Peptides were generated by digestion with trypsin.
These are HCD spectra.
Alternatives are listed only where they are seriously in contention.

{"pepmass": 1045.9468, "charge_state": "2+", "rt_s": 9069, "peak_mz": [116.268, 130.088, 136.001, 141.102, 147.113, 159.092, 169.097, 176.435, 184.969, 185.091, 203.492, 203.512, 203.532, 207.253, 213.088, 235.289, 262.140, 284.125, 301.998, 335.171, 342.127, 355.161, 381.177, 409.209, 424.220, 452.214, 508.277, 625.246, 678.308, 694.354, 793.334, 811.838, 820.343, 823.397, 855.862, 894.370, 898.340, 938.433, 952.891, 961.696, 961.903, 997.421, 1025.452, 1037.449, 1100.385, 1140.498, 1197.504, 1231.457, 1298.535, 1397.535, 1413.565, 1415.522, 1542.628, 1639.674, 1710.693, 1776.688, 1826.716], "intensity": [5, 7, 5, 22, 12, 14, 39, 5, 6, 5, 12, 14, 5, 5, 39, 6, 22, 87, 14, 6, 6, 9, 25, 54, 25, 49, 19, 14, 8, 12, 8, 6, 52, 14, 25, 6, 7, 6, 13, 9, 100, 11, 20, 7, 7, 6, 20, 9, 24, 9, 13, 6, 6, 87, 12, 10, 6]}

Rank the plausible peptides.
PAPDAPEDTGDSDEWVFDK
P(correct): 99%
Also possible: none

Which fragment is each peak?
y1 (147.113), y2 (262.140), y3 (409.209), y4 (508.277), y5 (694.354), y6 (823.397), y7 (938.433), y8 (1025.452), y9 (1140.498), y10 (1197.504), y12 (1413.565), y13 (1542.628), y14 (1639.674), y14(2+) (820.343), y15 (1710.693), y15(2+) (855.862), y17(2+) (961.903), y18(2+) (997.421), b2 (169.097), b4 (381.177), b5 (452.214), b7 (678.308), b8 (793.334), b14 (1397.535), y1-NH3 (130.088), y14-NH3(2+) (811.838), y17-H2O(2+) (952.891), a2 (141.102), a5 (424.220), internal PD-CO (185.091), internal PD (213.088), internal APD (284.125), internal PED (342.127), internal APDA (355.161), internal PDAPED (625.246), immonium W (159.092)

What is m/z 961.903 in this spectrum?
The m/z 961.903 peak is y17(2+), meaning the last 17 residues (PDAPEDTGDSDEWVFDK), charge 2+.